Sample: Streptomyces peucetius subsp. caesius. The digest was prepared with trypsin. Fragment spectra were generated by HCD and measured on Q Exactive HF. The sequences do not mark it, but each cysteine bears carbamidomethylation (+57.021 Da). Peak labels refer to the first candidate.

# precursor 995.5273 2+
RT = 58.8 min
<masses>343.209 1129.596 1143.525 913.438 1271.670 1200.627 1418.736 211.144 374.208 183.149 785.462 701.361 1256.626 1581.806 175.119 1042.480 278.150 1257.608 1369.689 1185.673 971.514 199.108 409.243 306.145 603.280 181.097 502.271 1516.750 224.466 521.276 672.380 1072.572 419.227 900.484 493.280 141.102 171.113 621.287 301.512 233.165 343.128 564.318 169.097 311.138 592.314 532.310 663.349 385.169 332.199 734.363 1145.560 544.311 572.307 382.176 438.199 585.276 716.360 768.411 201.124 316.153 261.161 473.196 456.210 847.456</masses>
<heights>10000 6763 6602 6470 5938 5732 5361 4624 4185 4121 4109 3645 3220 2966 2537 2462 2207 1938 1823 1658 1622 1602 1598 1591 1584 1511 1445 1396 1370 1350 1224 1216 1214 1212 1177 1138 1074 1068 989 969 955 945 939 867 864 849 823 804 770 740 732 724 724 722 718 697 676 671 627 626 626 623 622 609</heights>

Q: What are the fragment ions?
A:
175.119  y1 +R
374.208  y3 +QA
502.271  y4 +Q
672.380  y6 +AV
785.462  y7 +L
900.484  y8 +D
971.514  y9 +A
1072.572  y10 +T
1129.596  y11 +G
1200.627  y12 +A
1271.670  y13 +A
1418.736  y14 +F
1581.806  y15 +Y
199.108  b2 +PT
409.243  b4 +PL
572.307  b5 +Y
592.314  y12-NH3++
181.097  b2-H2O
278.150  b3-H2O
701.361  b6-H2O
171.113  a2
544.311  a5
183.149  internal PL-CO
211.144  internal PL
311.138  internal YF
382.176  internal YFA
521.276  internal PLYF
663.349  internal PLYFAA

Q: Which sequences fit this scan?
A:
#1 PTPLYFAAGTADLAVQQAR (very high)

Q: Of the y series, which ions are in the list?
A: y1, y3, y4, y6, y7, y8, y9, y10, y11, y12, y13, y14 and y15.

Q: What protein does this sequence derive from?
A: Heparin-binding hemagglutinin (OGH68_16720, A0ABY6I8D3), residues 14 to 32.

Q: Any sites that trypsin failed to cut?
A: Missed sites: 0.

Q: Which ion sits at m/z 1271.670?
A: The signal at m/z 1271.670 is annotated y13: the last 13 residues (AAGTADLAVQQAR), charge 1+.